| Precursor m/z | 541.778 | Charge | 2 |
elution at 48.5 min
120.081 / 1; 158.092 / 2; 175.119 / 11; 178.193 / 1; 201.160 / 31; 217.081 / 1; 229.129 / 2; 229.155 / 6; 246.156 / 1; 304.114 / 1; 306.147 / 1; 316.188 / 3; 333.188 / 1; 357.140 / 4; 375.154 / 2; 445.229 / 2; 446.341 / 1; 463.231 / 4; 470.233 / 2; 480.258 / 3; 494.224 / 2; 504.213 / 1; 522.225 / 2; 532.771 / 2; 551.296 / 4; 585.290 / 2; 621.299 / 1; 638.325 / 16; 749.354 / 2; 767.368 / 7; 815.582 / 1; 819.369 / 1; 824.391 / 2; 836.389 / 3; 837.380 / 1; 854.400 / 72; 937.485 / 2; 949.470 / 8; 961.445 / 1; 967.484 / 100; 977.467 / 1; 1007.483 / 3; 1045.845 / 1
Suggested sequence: [+28.0313]-SISESAFSAR
Conf.: 90%
Other candidates: n/a
Modified residues: dimethylation on the N-terminus
Elemental formula: C46H75N13O17
Measured neutral mass: 1081.541 Da
Explained peaks: 120.081 [imm. F], 158.092 [y1-NH3], 175.119 [y1], 201.160 [a2], 217.081 [SE internal], 229.129 [y2-NH3], 229.155 [b2], 246.156 [y2], 304.114 [SES internal], 306.147 [SAF internal], 316.188 [b3], 333.188 [y3], 375.154 [SESA internal], 445.229 [b4], 463.231 [y4-NH3], 480.258 [y4], 532.771 [parent-H2O++], 551.296 [y5], 585.290 [b6-H2O], 621.299 [y6-NH3], 638.325 [y6], 749.354 [y7-H2O], 767.368 [y7], 836.389 [y8-H2O], 837.380 [y8-NH3], 854.400 [y8], 949.470 [y9-H2O], 967.484 [y9]

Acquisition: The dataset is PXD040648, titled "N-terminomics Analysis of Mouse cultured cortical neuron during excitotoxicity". The sample under study is from Mus musculus. Conditions of this sample: strain: C57BL/6; material: primary cortical neurons (embryonic, 7 days in vitro); medium: neurobasal medium with B27; extract: N-terminal peptide enrichment (TAILS); fraction: fraction 2. Protease: trypsin. Which instrument and fragmentation? LTQ Orbitrap and HCD.